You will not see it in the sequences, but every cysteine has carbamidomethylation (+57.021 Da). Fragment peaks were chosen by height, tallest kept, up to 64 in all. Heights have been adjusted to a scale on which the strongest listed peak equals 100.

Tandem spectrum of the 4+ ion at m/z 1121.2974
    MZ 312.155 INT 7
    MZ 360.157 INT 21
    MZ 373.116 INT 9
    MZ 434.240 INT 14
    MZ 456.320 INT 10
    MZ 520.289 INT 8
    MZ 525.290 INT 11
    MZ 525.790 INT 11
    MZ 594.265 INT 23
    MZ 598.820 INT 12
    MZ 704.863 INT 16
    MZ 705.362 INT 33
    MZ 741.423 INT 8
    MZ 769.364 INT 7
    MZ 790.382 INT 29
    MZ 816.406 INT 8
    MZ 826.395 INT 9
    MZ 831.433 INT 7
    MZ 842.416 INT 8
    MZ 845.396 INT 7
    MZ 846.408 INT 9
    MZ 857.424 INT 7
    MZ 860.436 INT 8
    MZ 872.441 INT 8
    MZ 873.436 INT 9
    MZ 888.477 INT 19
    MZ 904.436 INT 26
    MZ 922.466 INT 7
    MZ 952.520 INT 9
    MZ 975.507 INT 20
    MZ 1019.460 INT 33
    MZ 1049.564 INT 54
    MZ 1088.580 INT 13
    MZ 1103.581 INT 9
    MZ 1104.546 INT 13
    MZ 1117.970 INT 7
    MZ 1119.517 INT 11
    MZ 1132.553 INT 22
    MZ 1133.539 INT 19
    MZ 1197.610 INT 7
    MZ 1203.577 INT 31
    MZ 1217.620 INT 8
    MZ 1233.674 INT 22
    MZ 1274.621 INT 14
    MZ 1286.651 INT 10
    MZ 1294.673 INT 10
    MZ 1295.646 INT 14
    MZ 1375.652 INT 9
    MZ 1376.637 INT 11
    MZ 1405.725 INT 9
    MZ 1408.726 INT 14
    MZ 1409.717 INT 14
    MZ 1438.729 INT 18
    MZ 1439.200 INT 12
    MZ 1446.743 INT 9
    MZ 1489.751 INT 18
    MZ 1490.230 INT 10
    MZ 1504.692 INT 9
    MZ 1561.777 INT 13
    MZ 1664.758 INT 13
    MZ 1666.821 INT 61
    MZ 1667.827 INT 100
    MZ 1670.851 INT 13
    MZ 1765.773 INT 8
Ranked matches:
1. VTEKPSVFSQELTDVTVTEGEDLTLVCETAALDNPVCWTK	0.90
Elemental formula: C194H309N47O70S2
Precursor mass error: +2.2 ppm
Cleavages seen: 17 of 39
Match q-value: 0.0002
Neutral mass: 4481.160 Da
Peak annotations: 312.155 b3-H2O | 434.240 y3 | 594.265 y4 | 741.423 b7 | 790.382 y6 | 872.441 b16-H2O²⁺ | 888.477 b8 | 904.436 y7 | 922.466 b17-NH3²⁺ | 975.507 b9 | 1019.460 y8 | 1103.581 b10 | 1132.553 y9 | 1203.577 y10 | 1274.621 y11 | 1375.652 y12 | 1409.717 b26²⁺ | 1446.743 b13 | 1489.751 b27²⁺ | 1504.692 y13 | 1561.777 b14 | 1664.758 y14 | 1666.821 b31-H2O²⁺

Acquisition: Source organism: Sus scrofa domesticus. Recorded for this sample: material: decellularized heart extracellular matrix hydrogel. Protease: trypsin. Which instrument and fragmentation? Q Exactive HF and HCD.